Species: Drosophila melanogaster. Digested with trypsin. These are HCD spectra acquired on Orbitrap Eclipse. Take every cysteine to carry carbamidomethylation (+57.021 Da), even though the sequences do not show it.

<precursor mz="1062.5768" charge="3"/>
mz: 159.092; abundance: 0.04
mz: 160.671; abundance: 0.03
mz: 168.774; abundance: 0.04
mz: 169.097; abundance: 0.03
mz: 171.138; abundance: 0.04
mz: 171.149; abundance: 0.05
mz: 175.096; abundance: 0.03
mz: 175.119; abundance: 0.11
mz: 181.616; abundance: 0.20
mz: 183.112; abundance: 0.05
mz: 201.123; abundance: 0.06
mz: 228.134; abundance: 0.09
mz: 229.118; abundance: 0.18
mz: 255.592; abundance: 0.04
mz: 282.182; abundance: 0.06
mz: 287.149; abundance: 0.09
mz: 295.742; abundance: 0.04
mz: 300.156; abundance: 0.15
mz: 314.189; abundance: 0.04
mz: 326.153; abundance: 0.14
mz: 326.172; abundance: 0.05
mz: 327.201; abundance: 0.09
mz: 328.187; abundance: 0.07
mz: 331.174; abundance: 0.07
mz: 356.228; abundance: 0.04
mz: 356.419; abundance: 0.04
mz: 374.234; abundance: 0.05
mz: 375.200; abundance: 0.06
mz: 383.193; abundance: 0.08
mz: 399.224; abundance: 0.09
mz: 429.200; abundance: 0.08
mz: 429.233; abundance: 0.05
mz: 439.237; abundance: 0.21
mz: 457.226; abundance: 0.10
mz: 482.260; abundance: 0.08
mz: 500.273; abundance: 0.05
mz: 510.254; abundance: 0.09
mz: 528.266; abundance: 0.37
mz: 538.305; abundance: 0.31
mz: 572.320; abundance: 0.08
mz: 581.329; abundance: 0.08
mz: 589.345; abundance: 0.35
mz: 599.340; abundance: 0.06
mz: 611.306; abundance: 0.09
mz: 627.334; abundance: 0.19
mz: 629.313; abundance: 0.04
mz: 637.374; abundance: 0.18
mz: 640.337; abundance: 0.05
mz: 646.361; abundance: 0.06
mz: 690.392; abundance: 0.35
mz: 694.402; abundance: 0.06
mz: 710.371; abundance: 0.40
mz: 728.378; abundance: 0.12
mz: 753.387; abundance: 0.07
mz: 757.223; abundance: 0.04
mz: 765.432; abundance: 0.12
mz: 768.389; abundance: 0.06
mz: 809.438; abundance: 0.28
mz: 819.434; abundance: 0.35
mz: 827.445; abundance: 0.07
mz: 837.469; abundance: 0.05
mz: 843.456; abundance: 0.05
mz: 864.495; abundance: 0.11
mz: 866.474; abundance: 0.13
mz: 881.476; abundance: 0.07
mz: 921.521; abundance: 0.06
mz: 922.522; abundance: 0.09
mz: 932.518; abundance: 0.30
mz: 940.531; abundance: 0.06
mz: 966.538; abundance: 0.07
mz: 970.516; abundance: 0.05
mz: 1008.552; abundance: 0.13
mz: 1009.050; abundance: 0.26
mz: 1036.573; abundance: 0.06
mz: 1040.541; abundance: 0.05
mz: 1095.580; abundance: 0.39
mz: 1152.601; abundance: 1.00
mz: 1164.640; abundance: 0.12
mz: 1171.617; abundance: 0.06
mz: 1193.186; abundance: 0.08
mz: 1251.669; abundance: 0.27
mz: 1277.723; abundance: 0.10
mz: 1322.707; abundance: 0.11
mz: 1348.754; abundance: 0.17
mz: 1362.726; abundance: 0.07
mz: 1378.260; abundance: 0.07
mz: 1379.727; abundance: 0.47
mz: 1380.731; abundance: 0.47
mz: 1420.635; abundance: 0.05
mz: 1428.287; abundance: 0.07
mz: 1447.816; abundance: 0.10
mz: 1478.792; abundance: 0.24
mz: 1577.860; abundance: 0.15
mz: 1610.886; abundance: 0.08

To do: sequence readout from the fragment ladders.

A neutral mass of 3184.709 Da follows from the precursor at m/z 1062.5768 with charge 3+.

y ladder, read from the C-terminal end, beginning with water plus a proton (19.018):
y1 175.119: +156.101 = R
y ion 589.345: +414.226 = a stretch that the mass alone does not identify
y ion 690.392: +101.047 = T
y ion 819.434: +129.042 = E
y ion 932.518: +113.084 = L/I
y ion 1095.580: +163.062 = Y
y ion 1152.601: +57.021 = G
y ion 1251.669: +99.068 = V
y ion 1322.707: +71.038 = A
y ion 1379.727: +57.020 = G
y ion 1478.792: +99.065 = V
y ion 1577.860: +99.068 = V
From the final y ion to the whole peptide (MH+): 1607.86 = a stretch that the mass alone does not identify

Beginning at a proton (1.007), read the b ions from the N-terminus:
b2 229.118: +228.111 = a gap (could be D + L/I, or E + V, or M + P, in either order)
b3 328.187: +99.069 = V
b4 457.226: +129.039 = E
b5 528.266: +71.040 = A
b6 627.334: +99.068 = V
b7 728.378: +101.044 = T
b8 827.445: +99.067 = V
b9 940.531: +113.086 = L/I

Between the cleavages of b 940.531 and y 1577.860, by the precursor mass: 668.33 = a stretch that the mass alone does not identify

That gives [228.111 Da]VEAVTVL[668.33 Da]VVGAVGYLET[414.226 Da]R; these steps do not settle the rest. Each L may be isoleucine.

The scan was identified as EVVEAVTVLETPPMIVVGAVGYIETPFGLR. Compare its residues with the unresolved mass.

228.111 Da is EV, whose residues add up to 228.111.
668.33 Da is ETPPMI, whose residues add up to 668.320.
414.226 Da is PFGL, whose residues add up to 414.227.
Peptide mass: 3184.709 Da (calculated).

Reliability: 99%
Peak labels: 1152.601 is y10, 1380.731 is y13 M+1, 1379.727 is y13, 710.371 is b7-H2O, 1095.580 is y9, 528.266 is b5, 589.345 is y5, 819.434 is y7, 690.392 is y6, 538.305 is int. PPMIV, 932.518 is y8, 809.438 is b8-H2O, 1251.669 is y11, 1009.050 is y19^2+ M+1, 1478.792 is y14, 439.237 is int. PPMI, 627.334 is b6, 637.374 is int. PPMIVV, 229.118 is b2, 300.156 is int. VEA, 1577.860 is y15, 326.153 is int. PPM, 1008.552 is y19^2+, 728.378 is b7, 1322.707 is y12, 175.119 is y1, 457.226 is b4, 399.224 is int. VVEA, 228.134 is int. VGA, 510.254 is b5-H2O, 327.201 is int. VVGA, 922.522 is b9-H2O, 572.320 is y5-NH3, 328.187 is b3, 827.445 is b8, 201.123 is a2, 599.340 is a6, 1171.617 is y22-NH3^2+, 940.531 is b9, 500.273 is a5, 429.233 is a4, 837.469 is y16-NH3^2+